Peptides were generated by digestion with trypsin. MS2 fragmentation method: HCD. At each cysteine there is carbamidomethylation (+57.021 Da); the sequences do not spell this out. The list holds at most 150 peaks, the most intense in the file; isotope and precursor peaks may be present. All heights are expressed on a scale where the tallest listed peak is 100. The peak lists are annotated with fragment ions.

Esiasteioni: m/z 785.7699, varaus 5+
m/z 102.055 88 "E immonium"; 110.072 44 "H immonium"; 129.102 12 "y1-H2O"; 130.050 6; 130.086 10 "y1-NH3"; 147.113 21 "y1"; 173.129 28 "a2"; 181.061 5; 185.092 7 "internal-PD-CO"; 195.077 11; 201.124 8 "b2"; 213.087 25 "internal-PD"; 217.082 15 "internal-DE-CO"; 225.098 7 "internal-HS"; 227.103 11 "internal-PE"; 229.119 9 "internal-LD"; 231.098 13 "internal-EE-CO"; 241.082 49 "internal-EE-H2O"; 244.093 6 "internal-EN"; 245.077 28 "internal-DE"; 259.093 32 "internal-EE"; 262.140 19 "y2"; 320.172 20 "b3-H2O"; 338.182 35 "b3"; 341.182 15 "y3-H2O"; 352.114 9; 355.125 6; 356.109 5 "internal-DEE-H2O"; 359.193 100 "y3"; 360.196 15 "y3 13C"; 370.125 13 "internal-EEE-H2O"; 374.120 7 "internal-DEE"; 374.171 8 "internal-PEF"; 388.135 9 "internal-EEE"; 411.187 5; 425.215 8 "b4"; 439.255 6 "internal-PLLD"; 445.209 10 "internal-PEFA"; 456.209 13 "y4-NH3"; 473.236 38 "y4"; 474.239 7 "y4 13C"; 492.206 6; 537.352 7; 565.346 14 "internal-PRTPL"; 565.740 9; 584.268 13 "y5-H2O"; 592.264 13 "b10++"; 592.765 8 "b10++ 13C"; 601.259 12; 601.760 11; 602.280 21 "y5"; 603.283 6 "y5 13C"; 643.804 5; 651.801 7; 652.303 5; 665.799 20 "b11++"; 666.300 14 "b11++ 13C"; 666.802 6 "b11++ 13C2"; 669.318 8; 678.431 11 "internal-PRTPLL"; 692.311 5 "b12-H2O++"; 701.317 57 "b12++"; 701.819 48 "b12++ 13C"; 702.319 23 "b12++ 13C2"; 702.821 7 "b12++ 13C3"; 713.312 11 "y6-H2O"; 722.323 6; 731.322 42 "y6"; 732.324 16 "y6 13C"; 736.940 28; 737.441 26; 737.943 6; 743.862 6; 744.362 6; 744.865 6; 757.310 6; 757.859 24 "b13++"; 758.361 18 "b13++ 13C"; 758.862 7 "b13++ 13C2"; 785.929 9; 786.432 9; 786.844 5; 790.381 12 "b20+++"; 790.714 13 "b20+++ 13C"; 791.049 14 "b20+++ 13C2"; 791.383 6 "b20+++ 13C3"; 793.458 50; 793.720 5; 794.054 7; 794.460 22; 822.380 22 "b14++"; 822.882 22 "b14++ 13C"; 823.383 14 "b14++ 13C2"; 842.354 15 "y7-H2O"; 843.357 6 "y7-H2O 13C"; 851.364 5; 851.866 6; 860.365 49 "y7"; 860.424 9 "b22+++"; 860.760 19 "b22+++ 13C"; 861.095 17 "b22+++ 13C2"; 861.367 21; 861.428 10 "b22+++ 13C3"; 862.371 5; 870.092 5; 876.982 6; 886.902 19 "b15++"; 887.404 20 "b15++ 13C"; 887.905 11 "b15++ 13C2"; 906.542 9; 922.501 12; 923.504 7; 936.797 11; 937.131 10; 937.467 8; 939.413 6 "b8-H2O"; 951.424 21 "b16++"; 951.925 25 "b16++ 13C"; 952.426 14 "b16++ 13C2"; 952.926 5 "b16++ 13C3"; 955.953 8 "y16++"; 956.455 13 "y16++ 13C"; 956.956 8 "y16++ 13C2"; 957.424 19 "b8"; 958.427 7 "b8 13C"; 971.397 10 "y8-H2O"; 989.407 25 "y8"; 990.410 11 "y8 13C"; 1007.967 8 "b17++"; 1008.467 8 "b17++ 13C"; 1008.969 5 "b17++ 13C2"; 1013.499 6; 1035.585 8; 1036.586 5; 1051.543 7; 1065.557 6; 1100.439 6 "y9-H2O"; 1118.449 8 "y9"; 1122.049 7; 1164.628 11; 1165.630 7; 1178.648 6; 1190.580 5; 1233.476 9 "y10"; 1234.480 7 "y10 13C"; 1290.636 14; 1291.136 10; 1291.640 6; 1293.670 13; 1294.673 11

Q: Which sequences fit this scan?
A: SIHSFM(ox)THPEFAIEEELPRTPLLDEEEEENPDK
Reliability: 99%

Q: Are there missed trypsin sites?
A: Cleavage was missed after R19, for a total of 1.

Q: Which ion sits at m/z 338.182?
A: The peak at m/z 338.182 is the ion b3, which here means the first 3 residues (SIH), charge 1+.

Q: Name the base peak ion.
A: m/z 359.193 is assigned as y3, that is, the last 3 residues (PDK), charge 1+.